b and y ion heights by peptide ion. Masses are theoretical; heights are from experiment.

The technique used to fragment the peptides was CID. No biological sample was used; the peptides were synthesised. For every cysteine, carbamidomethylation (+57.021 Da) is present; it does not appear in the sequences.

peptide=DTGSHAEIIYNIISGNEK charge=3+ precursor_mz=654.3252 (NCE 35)
217.082 [1] b_2
224.114 [1] y_4^2
249.601 [1] b_5^2
267.630 [1] y_5^2
274.103 [1] b_3
276.155 [1] y_2
285.119 [1] b_6^2
324.172 [1] y_6^2
349.641 [1] b_7^2
361.135 [1] b_4
380.714 [2] y_7^2
390.198 [5] y_3
406.183 [2] b_8^2
437.735 [4] y_8^2
447.220 [43] y_4
462.725 [9] b_9^2
498.194 [1] b_5
519.267 [15] y_9^2
534.252 [55] y_5
544.256 [21] b_10^2
569.231 [1] b_6
575.809 [2] y_10^2
601.278 [35] b_11^2
632.351 [1] y_11^2
647.336 [100] y_6
696.872 [1] y_12^2
698.274 [3] b_7
732.391 [1] y_13^2
760.420 [13] y_7
800.920 [1] y_14^2
811.358 [14] b_8
844.436 [2] y_15^2
872.947 [1] y_16^2
874.463 [12] y_8
924.442 [25] b_9
1037.526 [5] y_9
1087.505 [6] b_10
1150.610 [1] y_10
1201.548 [11] b_11
1263.694 [1] y_11
1314.632 [2] b_12

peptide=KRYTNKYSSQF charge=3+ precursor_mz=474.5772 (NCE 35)
143.105 [1] b_2^2
166.086 [24] y_1
224.637 [1] b_3^2
275.161 [1] b_4^2
285.203 [1] b_2
294.145 [2] y_2
332.182 [1] b_5^2
380.187 [1] y_6^2
381.177 [1] y_3
396.230 [11] b_6^2
437.209 [1] y_7^2
448.267 [14] b_3
477.761 [1] b_7^2
521.277 [9] b_8^2
549.314 [1] b_4
564.793 [23] b_9^2
569.264 [1] y_9^2
628.823 [100] b_10^2
631.272 [1] y_5
647.315 [3] y_10^2
663.357 [1] b_5
759.367 [1] y_6
791.452 [1] b_6
873.410 [1] y_7
954.516 [1] b_7
974.458 [1] y_8
1041.548 [1] b_8
1128.580 [1] b_9
1137.521 [1] y_9

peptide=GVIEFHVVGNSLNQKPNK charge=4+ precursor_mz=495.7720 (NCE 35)
147.113 [1] y_1
157.097 [100] b_2
162.773 [1] y_4^3
243.473 [18] y_6^3
243.655 [18] y_4^2
261.156 [1] y_2
270.181 [43] b_3
281.168 [1] y_7^3
342.179 [2] b_6^2
348.193 [1] y_9^3
358.208 [3] y_3
364.706 [3] y_6^2
367.200 [1] y_10^3
391.713 [4] b_7^2
399.224 [30] b_4
400.223 [11] y_11^3
421.248 [1] y_7^2
433.246 [10] y_12^3
441.248 [17] b_8^2
464.764 [1] y_8^2
469.758 [3] b_9^2
478.932 [29] y_13^3
486.303 [3] y_4
521.786 [8] y_9^2
546.292 [2] b_5
550.296 [45] y_10^2
599.831 [37] y_11^2
611.992 [8] b_17^3
614.362 [2] y_5
641.686 [2] y_17^3
649.365 [23] y_12^2
683.351 [5] b_6
717.894 [9] y_13^2
728.405 [8] y_6
747.889 [1] b_14^2
782.420 [4] b_7
791.428 [27] y_14^2
841.489 [1] y_7
855.950 [3] y_15^2
881.488 [1] b_8
912.492 [1] y_16^2

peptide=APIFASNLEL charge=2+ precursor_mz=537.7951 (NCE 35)
169.097 [1] b_2
261.145 [8] y_2
282.181 [7] b_3
374.229 [4] y_3
429.250 [6] b_4
488.271 [8] y_4
500.287 [21] b_5
575.304 [13] y_5
587.319 [3] b_6
646.341 [4] y_6
701.362 [7] b_7
793.409 [5] y_7
814.446 [26] b_8
906.493 [1] y_8
943.488 [100] b_9
1003.546 [1] y_9

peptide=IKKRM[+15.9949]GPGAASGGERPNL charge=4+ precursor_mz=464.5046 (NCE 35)
132.102 [1] y_1
176.132 [1] b_4^3
242.186 [1] b_2
244.151 [1] b_6^3
246.145 [1] y_2
250.153 [1] y_4^2
314.674 [2] y_5^2
337.213 [1] b_5^2
343.185 [54] y_6^2
343.198 [54] y_3
370.281 [2] b_3
371.696 [80] y_7^2
371.878 [80] b_11^3
390.885 [52] b_12^3
409.892 [67] b_13^3
415.212 [26] y_8^2
452.907 [96] b_14^3
478.279 [5] b_9^2
486.249 [1] y_10^2
499.299 [39] y_4
504.940 [100] b_15^3
513.797 [32] b_10^2
514.760 [23] y_11^2
537.291 [3] b_16^3
538.611 [1] y_16^3
557.313 [40] b_11^2
563.286 [6] y_12^2
581.309 [6] y_17^3
585.824 [47] b_12^2
614.335 [16] b_13^2
628.341 [16] y_5
678.856 [2] b_14^2
685.363 [19] y_6
742.384 [9] y_7
743.365 [4] y_15^2
756.907 [1] b_15^2
829.416 [2] y_8
900.453 [1] y_9
955.551 [1] b_9
1028.512 [1] y_11

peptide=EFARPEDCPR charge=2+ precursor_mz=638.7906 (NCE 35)
272.172 [4] y_2
277.118 [1] b_2
301.158 [1] b_5^2
348.155 [1] b_3
387.166 [3] y_6^2
423.193 [1] b_7^2
432.202 [85] y_3
465.217 [2] y_7^2
500.735 [2] y_8^2
503.208 [1] b_8^2
504.257 [10] b_4
547.229 [13] y_4
551.735 [2] b_9^2
574.269 [37] y_9^2
601.309 [3] b_5
676.272 [2] y_5
730.352 [11] b_6
773.325 [30] y_6
845.379 [100] b_7
929.426 [1] y_7
1000.463 [1] y_8
1005.409 [5] b_8
1102.462 [2] b_9
1147.531 [1] y_9

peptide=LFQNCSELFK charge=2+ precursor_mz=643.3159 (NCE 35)
261.160 [17] b_2
294.181 [21] y_2
312.174 [1] y_5^2
389.218 [15] b_3
392.189 [2] y_6^2
407.265 [18] y_3
503.261 [11] b_4
513.240 [86] y_8^2
536.308 [15] y_4
586.774 [57] y_9^2
623.340 [30] y_5
663.292 [8] b_5
750.324 [3] b_6
783.371 [28] y_6
879.367 [9] b_7
897.413 [100] y_7
992.451 [11] b_8
1025.472 [98] y_8
1139.519 [18] b_9
1172.541 [3] y_9

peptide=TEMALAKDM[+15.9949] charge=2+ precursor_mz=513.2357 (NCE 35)
166.053 [9] y_1
231.098 [53] b_2
281.080 [9] y_2
297.152 [5] y_5^2
362.138 [27] b_3
373.199 [1] b_7^2
398.191 [17] y_7^2
409.175 [44] y_3
430.713 [36] b_8^2
433.175 [37] b_4
462.712 [3] y_8^2
480.212 [100] y_4
546.259 [34] b_5
593.296 [65] y_5
617.296 [20] b_6
664.333 [54] y_6
745.391 [7] b_7
795.374 [94] y_7
860.418 [12] b_8
924.417 [1] y_8

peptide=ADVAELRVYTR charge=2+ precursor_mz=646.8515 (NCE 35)
187.071 [1] b_2
276.167 [1] y_2
286.140 [1] b_3
347.703 [1] y_5^2
357.177 [1] b_4
378.206 [1] b_7^2
404.245 [8] y_6^2
439.230 [1] y_3
468.767 [1] y_7^2
486.219 [1] b_5
504.285 [1] y_8^2
509.272 [1] b_9^2
538.298 [3] y_4
553.819 [100] y_9^2
559.796 [1] b_10^2
599.304 [1] b_6
611.333 [1] y_10^2
694.399 [1] y_5
755.405 [1] b_7
807.484 [1] y_6
854.473 [1] b_8
936.526 [1] y_7
1007.563 [1] y_8
1017.536 [1] b_9
1106.632 [1] y_9
1118.584 [4] b_10

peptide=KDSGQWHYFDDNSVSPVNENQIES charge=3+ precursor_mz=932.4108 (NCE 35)
331.161 [1] b_3
348.177 [1] y_3
388.183 [1] b_4
420.193 [1] b_7^2
476.235 [1] y_4
501.725 [1] b_8^2
516.241 [1] b_5
575.259 [2] b_9^2
590.278 [1] y_5
632.773 [5] b_10^2
690.286 [5] b_11^2
702.321 [2] b_6
719.321 [1] y_6
747.308 [6] b_12^2
790.824 [5] b_13^2
833.364 [9] y_7
839.379 [4] b_7
840.358 [100] b_14^2
883.874 [79] b_15^2
981.935 [26] b_17^2
1002.443 [1] b_8
1029.485 [25] y_9
1038.956 [9] b_18^2
1047.456 [1] y_18^2
1103.477 [12] b_19^2
1116.517 [34] y_10
1140.496 [1] y_19^2
1149.511 [1] b_9
1160.499 [9] b_20^2
1215.585 [5] y_11
1224.528 [36] b_21^2
1264.538 [2] b_10
1276.552 [2] y_22^2
1281.070 [53] b_22^2
1302.617 [1] y_12
1334.065 [1] y_23^2
1345.591 [3] b_23^2
1379.565 [1] b_11
1416.660 [1] y_13
1531.687 [1] y_14
1580.640 [1] b_13
1646.714 [1] y_15
1679.708 [1] b_14
1793.782 [1] y_16

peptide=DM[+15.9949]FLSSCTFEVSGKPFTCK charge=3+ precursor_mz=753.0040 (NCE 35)
263.070 [40] b_2
278.133 [1] y_4^2
307.143 [2] y_2
390.707 [3] y_6^2
410.138 [62] b_3
419.218 [4] y_7^2
462.734 [2] y_8^2
512.268 [9] y_9^2
523.222 [34] b_4
555.260 [4] y_4
610.254 [15] b_5
650.324 [4] y_11^2
652.312 [11] y_5
697.286 [5] b_6
700.848 [14] y_12^2
780.407 [14] y_6
780.863 [14] y_13^2
803.350 [1] b_14^2
824.379 [73] y_14^2
837.429 [3] y_7
851.876 [4] b_15^2
925.410 [100] b_16^2
975.934 [4] b_17^2
1023.529 [10] y_9
1071.489 [1] y_18^2
1105.433 [1] b_9
1152.572 [1] y_10
1234.475 [2] b_10
1299.640 [1] y_11
1333.544 [3] b_11
1560.719 [1] y_13
1647.750 [1] y_14

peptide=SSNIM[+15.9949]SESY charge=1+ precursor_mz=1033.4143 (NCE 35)
398.156 [2] y_3
402.198 [3] b_4
485.188 [6] y_4
549.234 [43] b_5
632.223 [35] y_5
636.266 [14] b_6
745.307 [11] y_6
765.308 [100] b_7
852.340 [73] b_8
859.350 [8] y_7

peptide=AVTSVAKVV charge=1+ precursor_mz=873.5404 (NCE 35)
272.160 [1] b_3
345.250 [3] y_3
359.193 [1] b_4
416.287 [3] y_4
458.261 [5] b_5
515.355 [1] y_5
529.298 [10] b_6
602.387 [1] y_6
657.393 [12] b_7
703.435 [3] y_7
756.461 [100] b_8
802.503 [1] y_8